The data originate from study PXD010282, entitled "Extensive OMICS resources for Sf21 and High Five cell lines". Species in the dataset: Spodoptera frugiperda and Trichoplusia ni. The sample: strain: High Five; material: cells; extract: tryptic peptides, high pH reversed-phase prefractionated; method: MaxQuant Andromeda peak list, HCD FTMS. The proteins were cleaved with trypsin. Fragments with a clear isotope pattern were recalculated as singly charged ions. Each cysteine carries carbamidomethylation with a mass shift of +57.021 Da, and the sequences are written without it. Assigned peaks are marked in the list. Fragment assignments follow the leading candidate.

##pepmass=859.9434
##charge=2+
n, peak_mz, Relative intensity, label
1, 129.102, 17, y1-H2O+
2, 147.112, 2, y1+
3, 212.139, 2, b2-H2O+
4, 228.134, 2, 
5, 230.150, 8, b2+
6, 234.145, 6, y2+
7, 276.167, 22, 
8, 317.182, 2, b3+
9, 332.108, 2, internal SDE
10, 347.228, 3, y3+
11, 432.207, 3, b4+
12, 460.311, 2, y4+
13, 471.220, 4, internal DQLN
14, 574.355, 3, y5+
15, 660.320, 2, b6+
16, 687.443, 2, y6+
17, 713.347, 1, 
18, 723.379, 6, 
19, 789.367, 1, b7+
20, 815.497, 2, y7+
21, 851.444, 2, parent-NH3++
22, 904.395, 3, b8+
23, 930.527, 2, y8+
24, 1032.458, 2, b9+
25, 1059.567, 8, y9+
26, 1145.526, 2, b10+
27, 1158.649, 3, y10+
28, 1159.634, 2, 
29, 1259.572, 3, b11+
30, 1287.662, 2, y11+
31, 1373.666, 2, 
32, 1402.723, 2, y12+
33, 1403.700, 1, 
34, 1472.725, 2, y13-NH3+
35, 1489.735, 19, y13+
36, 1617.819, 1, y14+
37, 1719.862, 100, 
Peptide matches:
- TKSDEVEDQLNLLSK [secure]
Chemical formula: C72H123N19O29
Precursor error: -0.7 ppm
Cleavages seen: 14 of 14
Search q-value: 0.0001
Order not fixed by the main ion series: none